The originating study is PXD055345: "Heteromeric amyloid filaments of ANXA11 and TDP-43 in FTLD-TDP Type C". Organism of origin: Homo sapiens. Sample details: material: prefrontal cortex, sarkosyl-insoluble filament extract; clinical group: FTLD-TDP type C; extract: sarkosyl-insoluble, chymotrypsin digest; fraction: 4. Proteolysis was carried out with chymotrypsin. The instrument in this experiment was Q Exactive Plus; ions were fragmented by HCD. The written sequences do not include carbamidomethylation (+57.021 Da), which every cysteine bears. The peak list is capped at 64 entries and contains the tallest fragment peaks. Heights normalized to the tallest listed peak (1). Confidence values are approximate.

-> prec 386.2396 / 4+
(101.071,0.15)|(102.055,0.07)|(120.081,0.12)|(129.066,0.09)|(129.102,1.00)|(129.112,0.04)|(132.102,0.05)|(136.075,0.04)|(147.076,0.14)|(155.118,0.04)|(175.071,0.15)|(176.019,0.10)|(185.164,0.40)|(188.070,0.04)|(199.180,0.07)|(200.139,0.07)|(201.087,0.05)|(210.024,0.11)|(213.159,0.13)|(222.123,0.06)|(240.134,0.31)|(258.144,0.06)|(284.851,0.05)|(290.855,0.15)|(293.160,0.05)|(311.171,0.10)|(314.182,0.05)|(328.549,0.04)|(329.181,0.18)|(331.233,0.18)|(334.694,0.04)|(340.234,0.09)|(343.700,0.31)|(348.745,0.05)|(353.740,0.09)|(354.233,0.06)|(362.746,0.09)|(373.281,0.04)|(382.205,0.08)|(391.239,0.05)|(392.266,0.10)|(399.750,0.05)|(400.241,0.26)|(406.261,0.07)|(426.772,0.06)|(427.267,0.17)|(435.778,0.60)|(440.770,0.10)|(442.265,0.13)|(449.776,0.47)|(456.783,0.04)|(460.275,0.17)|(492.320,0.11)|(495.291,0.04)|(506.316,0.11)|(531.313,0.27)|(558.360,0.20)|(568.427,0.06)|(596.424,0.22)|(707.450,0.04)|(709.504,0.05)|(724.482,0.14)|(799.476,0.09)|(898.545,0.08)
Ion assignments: 449.78 -> b8^2, 343.70 -> b6^2, 531.31 -> y5, 400.24 -> b7^2, 329.18 -> internal AEK, 331.23 -> y3, 460.28 -> y4, 101.07 -> imm. Q, 175.07 -> b2, 147.08 -> a2, 442.27 -> y4-H2O, 506.32 -> b9^2, 311.17 -> internal AEK-H2O, 440.77 -> b8-H2O^2, 799.48 -> b7, 898.55 -> b8, 102.06 -> imm. E, 132.10 -> y1, 391.24 -> b7-H2O^2, 129.11 -> imm. R, 334.69 -> b6-H2O^2
Sequences that fit:
#1 SSQKVRLVIAEKAL [99%]
Modified residues: none
Monoisotopic mass: 1540.9301 Da
Explained intensity: 37%
Residues the ladder does not order: Q3-R6, K12-A13